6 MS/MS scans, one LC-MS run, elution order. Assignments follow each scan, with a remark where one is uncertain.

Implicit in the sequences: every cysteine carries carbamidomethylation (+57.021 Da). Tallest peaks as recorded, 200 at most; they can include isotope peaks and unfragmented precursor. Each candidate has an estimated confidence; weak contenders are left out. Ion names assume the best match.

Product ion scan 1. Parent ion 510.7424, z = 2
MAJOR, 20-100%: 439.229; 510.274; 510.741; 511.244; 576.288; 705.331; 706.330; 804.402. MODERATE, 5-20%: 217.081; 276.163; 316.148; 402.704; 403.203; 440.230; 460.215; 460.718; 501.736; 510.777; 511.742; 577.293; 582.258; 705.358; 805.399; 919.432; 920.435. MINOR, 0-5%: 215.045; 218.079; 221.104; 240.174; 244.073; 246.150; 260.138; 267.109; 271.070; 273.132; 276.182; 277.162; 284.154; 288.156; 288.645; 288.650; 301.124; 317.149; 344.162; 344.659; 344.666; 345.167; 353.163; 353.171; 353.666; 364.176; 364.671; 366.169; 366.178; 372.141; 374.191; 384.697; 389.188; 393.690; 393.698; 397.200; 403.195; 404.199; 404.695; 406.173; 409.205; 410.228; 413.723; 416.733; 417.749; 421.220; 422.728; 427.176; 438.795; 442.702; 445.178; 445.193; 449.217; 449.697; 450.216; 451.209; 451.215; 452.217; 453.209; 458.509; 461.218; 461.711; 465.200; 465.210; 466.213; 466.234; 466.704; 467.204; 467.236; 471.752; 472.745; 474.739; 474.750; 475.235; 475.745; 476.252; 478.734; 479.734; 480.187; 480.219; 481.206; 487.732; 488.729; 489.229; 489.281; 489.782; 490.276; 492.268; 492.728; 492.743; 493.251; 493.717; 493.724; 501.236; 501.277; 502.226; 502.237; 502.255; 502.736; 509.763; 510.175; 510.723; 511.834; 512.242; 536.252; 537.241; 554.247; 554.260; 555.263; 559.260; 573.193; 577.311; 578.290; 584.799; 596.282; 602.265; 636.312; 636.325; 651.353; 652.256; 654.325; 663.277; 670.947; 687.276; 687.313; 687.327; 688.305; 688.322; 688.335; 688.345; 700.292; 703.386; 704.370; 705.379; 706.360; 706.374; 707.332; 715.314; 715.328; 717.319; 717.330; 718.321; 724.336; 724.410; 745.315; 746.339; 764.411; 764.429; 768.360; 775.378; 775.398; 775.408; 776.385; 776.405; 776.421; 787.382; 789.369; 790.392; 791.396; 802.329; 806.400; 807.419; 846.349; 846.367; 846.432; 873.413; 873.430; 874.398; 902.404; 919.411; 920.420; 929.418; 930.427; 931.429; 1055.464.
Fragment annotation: y2 = 276.16, y3 = 439.23, y4 = 576.29, y4 2+ = 288.65, y5 = 705.33, y5 2+ = 353.17, y6 = 804.40, y6 2+ = 402.70, y7 = 919.43, y7 2+ = 460.22, b2 = 217.08, b3 = 316.15, b4 = 445.19, b5 = 582.26, b6 = 745.32, b7 = 846.35, y3-H2O = 421.22, y4-NH3 = 559.26, y5-H2O = 687.33, y5-NH3 = 688.31, y5-H2O 2+ = 344.16, y5-NH3 2+ = 344.66, y6-NH3 = 787.38, y6-H2O 2+ = 393.70, y7-NH3 = 902.40, y7-H2O 2+ = 451.21, b4-H2O = 427.18, a3 = 288.16, a5 = 554.26, a6 = 717.32, precursor-H2O 2+ = 501.74, precursor-NH3 2+ = 502.23, precursor 2+ = 510.74, internal-EH = 267.11, internal-VEH = 366.18, internal-DVEH = 481.21, b3 13C = 317.15, y5-H2O 2+ 13C = 344.67, y5-H2O 2+ 13C2 = 345.17, y6 2+ 13C = 403.20, y3 13C = 440.23, y7 2+ 13C = 460.72, y7 2+ 13C2 = 461.22, precursor-H2O 2+ 13C = 502.24, precursor-H2O 2+ 13C2 = 502.74, precursor 2+ 13C = 511.24, precursor 2+ 13C2 = 511.74, precursor 2+ 13C3 = 512.24, a5 13C = 555.26, y4 13C = 577.29, y5 13C = 706.33, y5 13C2 = 707.33, a6 13C = 718.32, y6 13C = 805.40, y6 13C2 = 806.40, y7 13C = 920.44
Leading candidate: TDVEHYTR
Match confidence: 99%
Chemical formula: C43H65N13O16 | Calculated mass: 1019.4672 Da | Bonds covered: 7 of 7 | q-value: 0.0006 | Termini: one end was not made by the enzyme | Stretches of unproven order: none

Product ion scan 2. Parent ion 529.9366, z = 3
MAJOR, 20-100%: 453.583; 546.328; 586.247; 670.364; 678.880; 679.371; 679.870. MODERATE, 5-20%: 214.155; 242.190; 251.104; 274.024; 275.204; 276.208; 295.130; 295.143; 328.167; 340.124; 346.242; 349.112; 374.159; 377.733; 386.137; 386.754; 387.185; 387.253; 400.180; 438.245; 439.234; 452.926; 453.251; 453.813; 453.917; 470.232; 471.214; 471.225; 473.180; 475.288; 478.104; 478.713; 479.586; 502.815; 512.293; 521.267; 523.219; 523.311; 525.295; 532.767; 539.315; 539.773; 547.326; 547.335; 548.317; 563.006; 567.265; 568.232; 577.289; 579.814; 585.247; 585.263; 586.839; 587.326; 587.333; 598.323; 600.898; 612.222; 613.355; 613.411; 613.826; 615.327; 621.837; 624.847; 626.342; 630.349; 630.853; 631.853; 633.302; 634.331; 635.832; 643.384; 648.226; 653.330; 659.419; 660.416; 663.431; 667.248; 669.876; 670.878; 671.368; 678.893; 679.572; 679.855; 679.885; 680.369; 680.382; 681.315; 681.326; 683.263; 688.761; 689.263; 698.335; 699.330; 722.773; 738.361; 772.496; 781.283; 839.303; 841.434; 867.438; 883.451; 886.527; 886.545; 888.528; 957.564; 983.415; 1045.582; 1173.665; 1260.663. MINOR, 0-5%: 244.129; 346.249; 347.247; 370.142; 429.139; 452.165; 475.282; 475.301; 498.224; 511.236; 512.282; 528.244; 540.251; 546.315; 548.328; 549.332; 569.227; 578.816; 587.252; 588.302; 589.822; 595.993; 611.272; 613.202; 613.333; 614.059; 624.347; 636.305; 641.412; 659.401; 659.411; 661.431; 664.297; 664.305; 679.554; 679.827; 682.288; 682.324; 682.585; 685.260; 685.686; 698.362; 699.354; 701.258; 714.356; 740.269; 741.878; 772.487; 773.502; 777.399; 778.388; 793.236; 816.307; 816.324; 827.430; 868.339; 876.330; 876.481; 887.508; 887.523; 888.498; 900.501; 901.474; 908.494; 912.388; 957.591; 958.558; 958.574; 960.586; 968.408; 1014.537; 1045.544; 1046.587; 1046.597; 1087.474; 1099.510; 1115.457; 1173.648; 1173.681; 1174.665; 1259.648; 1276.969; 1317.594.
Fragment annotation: y2 = 275.20, y3 = 346.24, y4 = 475.29, y5 = 546.33, y6 = 659.42, y7 = 772.50, y7 2+ = 386.75, y8 = 886.53, y9 = 957.56, y11 2+ = 586.84, y12 2+ = 630.35, y13 2+ = 678.88, y6-H2O = 641.41, y12-NH3 2+ = 621.84, y13-H2O 2+ = 669.88, y13-NH3 2+ = 670.36, b6-H2O = 612.22, b6-NH3 = 613.20, b7-H2O = 683.26, internal-PSQSAN = 585.26, y3 13C = 347.25, y7 2+ 13C = 387.25, y5 13C = 547.33, y5 13C = 547.34, y5 13C2 = 548.33, y12 2+ 13C = 630.85, y7 13C = 773.50, y8 13C = 887.52, y9 13C = 958.57
Leading candidate: DDPSQSANLLAEAKK selected as M+1
Match confidence: 75%
Alternative assignments: DDPSQ(+0.98)SANLLAEAKK (10%)

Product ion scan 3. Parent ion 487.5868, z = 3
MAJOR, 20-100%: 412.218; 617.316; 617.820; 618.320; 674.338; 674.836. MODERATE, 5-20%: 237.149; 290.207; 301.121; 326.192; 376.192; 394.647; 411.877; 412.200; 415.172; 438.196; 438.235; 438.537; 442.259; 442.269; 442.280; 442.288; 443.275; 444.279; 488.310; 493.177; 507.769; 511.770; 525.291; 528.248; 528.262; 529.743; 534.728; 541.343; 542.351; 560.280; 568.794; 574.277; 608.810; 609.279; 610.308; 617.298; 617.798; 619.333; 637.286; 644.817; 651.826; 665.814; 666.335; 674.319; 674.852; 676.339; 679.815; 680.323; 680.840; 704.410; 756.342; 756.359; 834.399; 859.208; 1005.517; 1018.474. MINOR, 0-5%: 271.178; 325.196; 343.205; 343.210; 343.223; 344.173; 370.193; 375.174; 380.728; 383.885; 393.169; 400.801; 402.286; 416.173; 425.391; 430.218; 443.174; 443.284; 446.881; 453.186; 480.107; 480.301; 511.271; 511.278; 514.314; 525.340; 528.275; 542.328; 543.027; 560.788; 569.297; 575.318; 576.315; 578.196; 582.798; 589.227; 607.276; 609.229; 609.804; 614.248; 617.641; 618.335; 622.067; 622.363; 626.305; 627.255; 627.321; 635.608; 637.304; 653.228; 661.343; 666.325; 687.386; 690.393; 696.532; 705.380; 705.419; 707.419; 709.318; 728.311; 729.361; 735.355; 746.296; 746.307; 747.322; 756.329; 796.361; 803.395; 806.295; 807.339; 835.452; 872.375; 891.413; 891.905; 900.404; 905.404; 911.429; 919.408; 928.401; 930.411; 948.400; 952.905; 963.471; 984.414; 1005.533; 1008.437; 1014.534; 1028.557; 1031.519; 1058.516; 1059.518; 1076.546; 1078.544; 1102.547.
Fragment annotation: y3 = 343.21, y4 = 442.28, y5 = 541.34, y5 2+ = 271.18, y6 = 704.41, y7 = 835.45, b3 = 415.17, b4 = 528.26, b6 = 756.34, b7 = 919.41, b8 = 1018.47, y3-H2O = 325.20, y6-NH3 = 687.39, y9-NH3 = 1028.56, b3 13C = 416.17, y5 13C = 542.35, y6 13C = 705.42
Leading candidate: YHNIPMYVVAPR selected as M+1
Match confidence: 70%

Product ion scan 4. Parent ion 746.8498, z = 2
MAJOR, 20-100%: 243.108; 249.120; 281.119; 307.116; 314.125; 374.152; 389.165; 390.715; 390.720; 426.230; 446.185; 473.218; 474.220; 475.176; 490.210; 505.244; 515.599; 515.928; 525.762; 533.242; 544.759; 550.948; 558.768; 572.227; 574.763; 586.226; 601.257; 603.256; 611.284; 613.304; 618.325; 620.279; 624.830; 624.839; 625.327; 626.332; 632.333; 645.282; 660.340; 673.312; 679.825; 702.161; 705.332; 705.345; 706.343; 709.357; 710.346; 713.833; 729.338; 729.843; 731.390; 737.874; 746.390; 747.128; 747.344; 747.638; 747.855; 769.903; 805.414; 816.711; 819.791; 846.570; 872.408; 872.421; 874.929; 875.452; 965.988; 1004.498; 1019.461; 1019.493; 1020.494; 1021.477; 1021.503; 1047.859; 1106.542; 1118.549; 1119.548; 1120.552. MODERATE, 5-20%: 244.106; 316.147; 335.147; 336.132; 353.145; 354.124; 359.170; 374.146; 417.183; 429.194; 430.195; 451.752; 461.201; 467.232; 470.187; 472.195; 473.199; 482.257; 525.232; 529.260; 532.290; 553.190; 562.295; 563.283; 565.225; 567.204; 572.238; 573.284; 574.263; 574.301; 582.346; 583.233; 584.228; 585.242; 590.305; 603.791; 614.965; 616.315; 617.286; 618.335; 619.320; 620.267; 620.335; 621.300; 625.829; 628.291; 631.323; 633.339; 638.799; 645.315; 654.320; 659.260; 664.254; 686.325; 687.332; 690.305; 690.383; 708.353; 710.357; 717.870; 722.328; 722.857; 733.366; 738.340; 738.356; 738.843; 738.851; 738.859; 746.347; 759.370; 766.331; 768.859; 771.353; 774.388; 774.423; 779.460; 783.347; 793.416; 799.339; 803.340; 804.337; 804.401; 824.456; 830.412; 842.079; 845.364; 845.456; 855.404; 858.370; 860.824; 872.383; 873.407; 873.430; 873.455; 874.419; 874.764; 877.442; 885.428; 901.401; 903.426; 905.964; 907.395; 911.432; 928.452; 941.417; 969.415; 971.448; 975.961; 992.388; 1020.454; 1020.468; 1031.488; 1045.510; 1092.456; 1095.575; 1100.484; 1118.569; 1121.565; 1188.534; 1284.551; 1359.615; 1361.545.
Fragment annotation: y6 = 709.36, y7 = 872.42, y8 = 1019.49, y9 = 1118.55, b3 = 243.11, b4 = 374.15, b5 = 473.22, b6 = 620.28, b7 = 783.35, y7-NH3 = 855.40, y11-H2O = 1359.62, b6-NH3 = 603.26, b7-NH3 = 766.33, precursor 2+ = 746.35, y6 13C = 710.36, y7 13C = 873.43, y8 13C = 1020.49, y8 13C2 = 1021.50, y9 13C = 1119.55, y9 13C2 = 1120.55, y9 13C3 = 1121.57
Leading candidate: GGQMVFYFNATEK selected as M+1
Match confidence: 60%

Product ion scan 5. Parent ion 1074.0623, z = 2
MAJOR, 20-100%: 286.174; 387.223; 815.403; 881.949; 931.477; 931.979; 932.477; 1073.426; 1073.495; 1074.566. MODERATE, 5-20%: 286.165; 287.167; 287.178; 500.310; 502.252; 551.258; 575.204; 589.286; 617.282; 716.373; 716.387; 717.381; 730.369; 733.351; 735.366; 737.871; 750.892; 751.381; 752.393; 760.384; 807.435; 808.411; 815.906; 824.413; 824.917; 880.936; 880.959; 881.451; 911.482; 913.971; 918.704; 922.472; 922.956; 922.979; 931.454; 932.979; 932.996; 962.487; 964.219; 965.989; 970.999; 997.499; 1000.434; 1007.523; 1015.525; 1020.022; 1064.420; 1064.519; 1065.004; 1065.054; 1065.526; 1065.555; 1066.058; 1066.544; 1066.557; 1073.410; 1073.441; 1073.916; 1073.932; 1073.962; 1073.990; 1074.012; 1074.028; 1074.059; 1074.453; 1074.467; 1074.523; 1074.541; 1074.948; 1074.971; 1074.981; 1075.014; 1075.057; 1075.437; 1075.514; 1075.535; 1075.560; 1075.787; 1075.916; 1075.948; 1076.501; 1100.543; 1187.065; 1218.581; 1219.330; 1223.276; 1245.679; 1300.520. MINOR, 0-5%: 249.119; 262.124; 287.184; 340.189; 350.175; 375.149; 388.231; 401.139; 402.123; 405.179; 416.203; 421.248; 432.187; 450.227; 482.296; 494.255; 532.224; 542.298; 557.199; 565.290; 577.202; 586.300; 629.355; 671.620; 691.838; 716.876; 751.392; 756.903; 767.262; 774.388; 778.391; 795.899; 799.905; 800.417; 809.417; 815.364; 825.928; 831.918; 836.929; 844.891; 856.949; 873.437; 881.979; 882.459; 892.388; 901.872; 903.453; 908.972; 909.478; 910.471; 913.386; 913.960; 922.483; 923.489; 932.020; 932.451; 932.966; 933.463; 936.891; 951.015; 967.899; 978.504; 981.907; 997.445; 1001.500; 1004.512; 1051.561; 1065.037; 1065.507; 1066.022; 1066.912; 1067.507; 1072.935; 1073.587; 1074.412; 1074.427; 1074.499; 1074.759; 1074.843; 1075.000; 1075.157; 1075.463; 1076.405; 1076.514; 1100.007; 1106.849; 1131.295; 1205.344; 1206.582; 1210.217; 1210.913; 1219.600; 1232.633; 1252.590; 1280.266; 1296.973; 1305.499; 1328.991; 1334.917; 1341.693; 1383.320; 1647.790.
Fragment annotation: y3 = 286.17, y4 = 387.22, y5 = 500.31, y6 = 629.36, y7 = 716.39, y10 = 1015.53, b3 = 350.18, b7 = 807.44, b11 = 1245.68, b13 2+ = 716.37, b15 = 1647.79, b15 2+ = 824.41, b16 2+ = 880.96, b17 2+ = 931.48, y5-H2O = 482.30, b14-H2O 2+ = 750.89, b14-NH3 2+ = 751.38, b15-H2O 2+ = 815.40, b17-H2O 2+ = 922.47, b17-NH3 2+ = 922.96, b18-H2O 2+ = 971.00, precursor-H2O 2+ = 1065.05, precursor-NH3 2+ = 1065.53, precursor 2+ = 1074.06, y3 13C = 287.18, b13 2+ 13C = 716.88, b13 2+ 13C2 = 717.38, b14-H2O 2+ 13C = 751.39, b15-H2O 2+ 13C = 815.91, b15 2+ 13C = 824.92, b17 2+ 13C = 931.98, b17 2+ 13C2 = 932.48, b17 2+ 13C3 = 932.98, precursor-H2O 2+ 13C = 1065.56, precursor-NH3 2+ 13C = 1066.02, precursor-H2O 2+ 13C2 = 1066.06, precursor-H2O 2+ 13C3 = 1066.56
Leading candidate: TFTVTEKPEVIDASELTPAV
Match confidence: 70%

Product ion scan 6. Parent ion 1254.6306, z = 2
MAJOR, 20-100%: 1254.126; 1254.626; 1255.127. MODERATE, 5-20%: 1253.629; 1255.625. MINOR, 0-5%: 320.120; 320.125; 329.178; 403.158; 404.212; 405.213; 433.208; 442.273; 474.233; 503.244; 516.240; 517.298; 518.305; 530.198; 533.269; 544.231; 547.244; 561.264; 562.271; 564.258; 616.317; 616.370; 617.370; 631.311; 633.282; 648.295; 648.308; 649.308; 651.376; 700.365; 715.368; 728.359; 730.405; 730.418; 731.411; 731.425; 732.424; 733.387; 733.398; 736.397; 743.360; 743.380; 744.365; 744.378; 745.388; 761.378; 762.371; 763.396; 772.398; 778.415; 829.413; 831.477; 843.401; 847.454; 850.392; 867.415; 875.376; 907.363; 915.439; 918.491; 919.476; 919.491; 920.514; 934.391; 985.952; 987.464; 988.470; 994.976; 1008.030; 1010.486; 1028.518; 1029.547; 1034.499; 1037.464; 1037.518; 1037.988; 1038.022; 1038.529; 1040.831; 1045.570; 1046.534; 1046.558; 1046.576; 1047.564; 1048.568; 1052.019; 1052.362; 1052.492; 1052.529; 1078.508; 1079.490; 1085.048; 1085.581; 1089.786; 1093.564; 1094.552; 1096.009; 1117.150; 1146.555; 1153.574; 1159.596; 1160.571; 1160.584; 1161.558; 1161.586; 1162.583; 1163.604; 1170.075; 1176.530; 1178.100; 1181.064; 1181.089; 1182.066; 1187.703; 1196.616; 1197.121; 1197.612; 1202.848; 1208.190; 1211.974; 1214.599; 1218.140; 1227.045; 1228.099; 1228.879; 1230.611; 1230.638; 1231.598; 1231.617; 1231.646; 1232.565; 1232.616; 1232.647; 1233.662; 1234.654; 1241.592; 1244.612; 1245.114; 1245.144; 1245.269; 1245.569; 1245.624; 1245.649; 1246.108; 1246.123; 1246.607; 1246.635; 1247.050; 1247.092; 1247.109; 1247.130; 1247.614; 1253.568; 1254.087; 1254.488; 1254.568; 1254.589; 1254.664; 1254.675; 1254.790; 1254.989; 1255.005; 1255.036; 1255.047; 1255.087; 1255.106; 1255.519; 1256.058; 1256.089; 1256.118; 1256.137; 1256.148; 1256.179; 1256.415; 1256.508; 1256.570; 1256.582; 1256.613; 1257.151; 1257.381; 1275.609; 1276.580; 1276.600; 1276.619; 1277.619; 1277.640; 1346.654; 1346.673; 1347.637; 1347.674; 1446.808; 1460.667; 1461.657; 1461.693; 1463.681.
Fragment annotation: y10 = 1045.57, y11 = 1159.60, y13 = 1347.67, b9 = 1160.57, y21-H2O 2+ = 1163.60, b8-NH3 = 1028.52, precursor-H2O 2+ = 1245.11, precursor 2+ = 1254.13, y10 13C = 1046.58
Leading candidate: YYEFKVKSN(+0.98)STNSSQDAIIVGR selected as M+1
Match confidence: 15%
Alternative assignments: YYEFKVKSNSTNSSQDAIIVGR selected as M+2 (10%); YYEFKVKSNSTNSSQ(+0.98)DAIIVGR selected as M+1 (5%)

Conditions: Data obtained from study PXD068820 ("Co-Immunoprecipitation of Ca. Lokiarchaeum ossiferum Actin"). The biological source of the sample is Candidatus Lokiarchaeum ossiferum. The sample: material: formaldehyde-crosslinked cell lysate; treatment: anti-Lokiactin antibody pull-down; extract: immunoprecipitation, on-bead digest. The digestion used trypsin. The instrument used was timsTOF HT.